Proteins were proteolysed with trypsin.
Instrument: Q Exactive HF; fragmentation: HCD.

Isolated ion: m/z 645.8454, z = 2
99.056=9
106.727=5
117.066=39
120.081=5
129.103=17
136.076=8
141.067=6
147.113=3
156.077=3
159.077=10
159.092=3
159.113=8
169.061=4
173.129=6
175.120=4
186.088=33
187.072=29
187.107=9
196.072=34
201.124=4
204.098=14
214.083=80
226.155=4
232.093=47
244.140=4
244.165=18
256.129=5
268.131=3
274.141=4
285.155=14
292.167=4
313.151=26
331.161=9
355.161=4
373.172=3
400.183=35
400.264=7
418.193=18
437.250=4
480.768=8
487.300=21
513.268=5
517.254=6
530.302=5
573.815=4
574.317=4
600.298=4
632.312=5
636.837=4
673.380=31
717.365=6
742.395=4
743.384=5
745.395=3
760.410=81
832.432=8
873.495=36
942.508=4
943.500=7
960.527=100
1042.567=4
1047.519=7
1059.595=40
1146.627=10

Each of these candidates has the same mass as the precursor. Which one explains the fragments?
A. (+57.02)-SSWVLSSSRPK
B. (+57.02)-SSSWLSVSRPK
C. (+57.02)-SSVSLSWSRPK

It's C: (+57.02)-SSVSLSWSRPK. The matched b and y ions number 11 for A, 10 for B and 18 for C.

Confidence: good
Peak labels: y(1) = 147.113 | y(2) = 244.165 | y(3) = 400.264 | y(4) = 487.300 | y(5) = 673.380 | y(6) = 760.410 | y(7) = 873.495 | y(7)++ = 437.250 | y(8) = 960.527 | y(8)++ = 480.768 | y(9) = 1059.595 | y(9)++ = 530.302 | y(10) = 1146.627 | y(10)++ = 573.815 | b(2) = 232.093 | b(3) = 331.161 | b(4) = 418.193 | b(9) = 1047.519 | y(1)-H2O = 129.103 | y(2)-H2O = 226.155 | y(6)-H2O = 742.395 | y(6)-NH3 = 743.384 | y(8)-H2O = 942.508 | y(8)-NH3 = 943.500 | y(9)-NH3 = 1042.567 | b(2)-H2O = 214.083 | b(3)-H2O = 313.151 | b(4)-H2O = 400.183 | b(5)-H2O = 513.268 | b(6)-H2O = 600.298 | a(1) = 117.066 | a(2) = 204.098 | precursor-H2O++ = 636.837 | internal-SV-CO = 159.113 | internal-SL-CO = 173.129 | internal-SV = 187.107 | internal-SL = 201.124 | internal-SR = 244.140 | internal-SVS-H2O = 256.129 | internal-SVS = 274.141 | internal-SWSR = 517.254 | imm W = 159.092 | y(10)++ 13C = 574.317